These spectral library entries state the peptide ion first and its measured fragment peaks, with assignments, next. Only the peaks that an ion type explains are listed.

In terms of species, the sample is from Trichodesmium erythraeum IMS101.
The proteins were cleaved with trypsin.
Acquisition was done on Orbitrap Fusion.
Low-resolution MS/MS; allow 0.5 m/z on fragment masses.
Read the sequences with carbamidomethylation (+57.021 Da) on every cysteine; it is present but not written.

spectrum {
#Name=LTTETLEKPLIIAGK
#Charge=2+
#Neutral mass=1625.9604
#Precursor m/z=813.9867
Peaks
275.2	999 "y3"
711.5	786 "y7"
388.2	624 "y4"
1081.5	586 "y10"
298.2	550 "b3-H2O"
839.5	535 "y8"
187.1	414 "a2"
968.5	407 "y9"
427.2	381 "b4-H2O"
129.1	376 "y1-H2O"
1182.7	352 "y11"
528.1	329 "b5-H2O"
215.1	318 "b2"
840.5	314 "y8 iso1"
204.1	312 "y2"
712.4	279 "y7 iso1"
445.2	265 "b4"
707.0	265 "y13²⁺"
1126.5	250 "b10"
1082.5	234 "y10 iso1"
501.3	230 "y5"
371.2	207 "y4-NH3"
}
Reliability: high